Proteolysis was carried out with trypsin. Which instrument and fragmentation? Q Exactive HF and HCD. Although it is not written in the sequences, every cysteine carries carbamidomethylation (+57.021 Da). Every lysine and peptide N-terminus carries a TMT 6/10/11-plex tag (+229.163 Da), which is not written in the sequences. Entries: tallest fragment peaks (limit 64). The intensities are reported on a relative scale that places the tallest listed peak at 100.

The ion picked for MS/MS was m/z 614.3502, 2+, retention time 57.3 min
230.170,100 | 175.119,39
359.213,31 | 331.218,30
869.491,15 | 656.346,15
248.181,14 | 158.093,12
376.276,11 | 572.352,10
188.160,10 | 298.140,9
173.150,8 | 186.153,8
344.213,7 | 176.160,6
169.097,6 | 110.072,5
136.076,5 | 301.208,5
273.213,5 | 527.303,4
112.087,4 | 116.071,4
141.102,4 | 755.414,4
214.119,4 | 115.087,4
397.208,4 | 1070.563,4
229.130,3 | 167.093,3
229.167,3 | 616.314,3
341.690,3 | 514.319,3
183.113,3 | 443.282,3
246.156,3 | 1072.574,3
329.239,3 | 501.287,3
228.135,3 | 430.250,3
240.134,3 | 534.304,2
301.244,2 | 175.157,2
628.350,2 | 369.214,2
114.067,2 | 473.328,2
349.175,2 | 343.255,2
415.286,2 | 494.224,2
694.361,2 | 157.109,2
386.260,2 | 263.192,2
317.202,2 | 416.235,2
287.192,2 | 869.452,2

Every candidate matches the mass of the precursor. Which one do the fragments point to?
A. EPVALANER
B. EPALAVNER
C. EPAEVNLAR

Selected: C, EPAEVNLAR. Ion matches (b and y): 3 for A, 4 for B and 9 for C.

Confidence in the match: 0.99
Interpreted peaks: Imm-R-NH3 112.087, y1-H2O 157.109, y1-NH3 158.093, y1 175.119, y2-NH3 229.130, intact tag 230.170, y2 246.156, int(PAE) 298.140, a1 331.218, b1 359.213, int(PAEV) 397.208, b3 527.303, y5 572.352, a4 628.350, b4 656.346, b5 755.414, b6 869.452, y8 869.491